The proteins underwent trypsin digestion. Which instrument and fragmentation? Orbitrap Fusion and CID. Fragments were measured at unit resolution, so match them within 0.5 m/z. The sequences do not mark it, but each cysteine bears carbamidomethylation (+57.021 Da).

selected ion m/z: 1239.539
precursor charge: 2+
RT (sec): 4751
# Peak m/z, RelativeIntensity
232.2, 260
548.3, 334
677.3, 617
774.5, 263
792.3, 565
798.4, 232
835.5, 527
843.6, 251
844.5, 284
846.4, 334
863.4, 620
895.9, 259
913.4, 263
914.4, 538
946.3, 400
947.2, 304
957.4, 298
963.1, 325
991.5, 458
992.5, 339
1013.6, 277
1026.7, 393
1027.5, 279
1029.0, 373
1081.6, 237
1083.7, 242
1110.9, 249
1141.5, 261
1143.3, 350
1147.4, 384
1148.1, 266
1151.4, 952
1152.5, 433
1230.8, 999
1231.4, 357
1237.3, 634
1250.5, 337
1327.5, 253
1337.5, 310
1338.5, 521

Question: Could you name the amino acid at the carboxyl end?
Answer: R (arginine).

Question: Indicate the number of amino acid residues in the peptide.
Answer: The peptide has 23 residues.

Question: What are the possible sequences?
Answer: IAAEGDQEVLDSVCQADENSDGR
Estimated probability: 99%
Lower-ranked matches: nothing close

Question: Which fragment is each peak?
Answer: {"232.2": "y2", "548.3": "y5", "677.3": "y6", "792.3": "y7", "863.4": "y8", "991.5": "y9", "1151.4": "y10", "1250.5": "y11", "1337.5": "y12", "1147.4": "y21++", "913.4": "b9", "1141.5": "b11", "1327.5": "b13", "774.5": "y14-H2O++", "1230.8": "precursor-H2O++", "992.5": "y9 iso1", "1152.5": "y10 iso1"}

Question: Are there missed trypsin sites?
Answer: None were missed.

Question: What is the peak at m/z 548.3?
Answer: m/z 548.3: y5, the last 5 residues (NSDGR), charge 1+.

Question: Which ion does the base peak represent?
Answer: You are looking at precursor-H2O++ at m/z 1230.8, which corresponds to the whole peptide after loss of water.

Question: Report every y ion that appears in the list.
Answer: y2, y5, y6, y7, y8, y9, y10, y11, y12 and y21.